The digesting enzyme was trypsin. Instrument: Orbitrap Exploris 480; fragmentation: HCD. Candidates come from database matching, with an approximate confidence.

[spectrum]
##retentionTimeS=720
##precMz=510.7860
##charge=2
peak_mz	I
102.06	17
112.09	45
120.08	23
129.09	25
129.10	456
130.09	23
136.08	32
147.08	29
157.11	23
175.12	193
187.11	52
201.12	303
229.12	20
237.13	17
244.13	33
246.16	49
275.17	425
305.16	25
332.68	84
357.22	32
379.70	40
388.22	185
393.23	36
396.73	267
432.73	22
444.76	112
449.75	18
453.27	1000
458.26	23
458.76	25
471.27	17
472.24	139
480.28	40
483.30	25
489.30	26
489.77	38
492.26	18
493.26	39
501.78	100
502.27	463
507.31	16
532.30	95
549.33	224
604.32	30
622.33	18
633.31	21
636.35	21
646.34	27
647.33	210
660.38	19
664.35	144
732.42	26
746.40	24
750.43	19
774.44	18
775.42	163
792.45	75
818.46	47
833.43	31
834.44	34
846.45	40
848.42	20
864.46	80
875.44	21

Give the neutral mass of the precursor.
Applying (m/z − 1.00728) × 2 yields 1019.557 Da.

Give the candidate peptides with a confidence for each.
DIKDFRAR
Confidence: 0.98
Other possibilities: none found

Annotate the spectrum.
y1 +R = 175.12; y2 +A = 246.16; y4 +FR = 549.33; y4^2+ = 275.17; y5 +D = 664.35; y5^2+ = 332.68; y6 +K = 792.45; y6^2+ = 396.73; y7^2+ +I = 453.27; b2 +DI = 229.12; b3 +K = 357.22; b4 +D = 472.24; b7 +FRA = 846.45; y1-H2O = 157.11; y4-NH3 = 532.30; y5-H2O = 646.34; y5-NH3 = 647.33; y6-H2O = 774.44; y6-NH3^2+ = 388.22; y7-NH3^2+ = 444.76; a2 = 201.12; a7 = 818.46; prec-H2O^2+ = 501.78; prec-NH3^2+ = 502.27; int. KD = 244.13; imm. R-NH3 = 112.09; imm. F = 120.08

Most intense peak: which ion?
Peak m/z 453.27 -> y7^2+: the last 7 residues (IKDFRAR), charge 2+.